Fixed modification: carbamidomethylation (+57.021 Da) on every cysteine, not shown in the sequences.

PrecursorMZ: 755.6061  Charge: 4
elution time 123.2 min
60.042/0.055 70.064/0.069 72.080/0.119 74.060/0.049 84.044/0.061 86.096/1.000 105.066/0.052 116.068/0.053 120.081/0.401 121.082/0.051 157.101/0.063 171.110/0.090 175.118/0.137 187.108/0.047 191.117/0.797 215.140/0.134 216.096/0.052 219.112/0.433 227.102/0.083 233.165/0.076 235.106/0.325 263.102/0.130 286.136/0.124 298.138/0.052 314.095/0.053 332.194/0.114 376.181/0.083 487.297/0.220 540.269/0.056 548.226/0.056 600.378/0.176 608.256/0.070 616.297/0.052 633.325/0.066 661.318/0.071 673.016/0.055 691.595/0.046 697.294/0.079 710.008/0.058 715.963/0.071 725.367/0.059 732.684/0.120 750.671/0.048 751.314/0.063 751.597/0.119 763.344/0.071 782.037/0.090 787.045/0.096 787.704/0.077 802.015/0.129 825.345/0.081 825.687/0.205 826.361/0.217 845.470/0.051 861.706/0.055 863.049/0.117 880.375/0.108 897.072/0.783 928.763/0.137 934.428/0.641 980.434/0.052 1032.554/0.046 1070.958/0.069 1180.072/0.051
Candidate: DFLDGLPEALEEYHDMITSNEILQAR
Assignment confidence: 90%
PTMs: none; Chemical formula: C132H203N33O46S; Precursor mass error: -10.8 ppm; Explained intensity: 34%; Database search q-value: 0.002; Species: Haloferax mediterranei
Peak annotations:
mz,ion
175.118,y1
487.297,y4
600.378,y5
1180.072,y20++
787.045,y20+++
263.102,b2
376.181,b3
548.226,b5
661.318,b6
235.106,a2
633.325,a6
286.136,internal LDG
298.138,internal PEA
70.064,P immonium
74.060,T immonium
84.044,E-H2O immonium
86.096,L/I immonium
120.081,F immonium

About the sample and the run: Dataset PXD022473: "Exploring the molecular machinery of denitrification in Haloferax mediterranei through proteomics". Taxon: Haloferax mediterranei ATCC 33500. Peptides were produced with trypsin as the protease. These are CID spectra.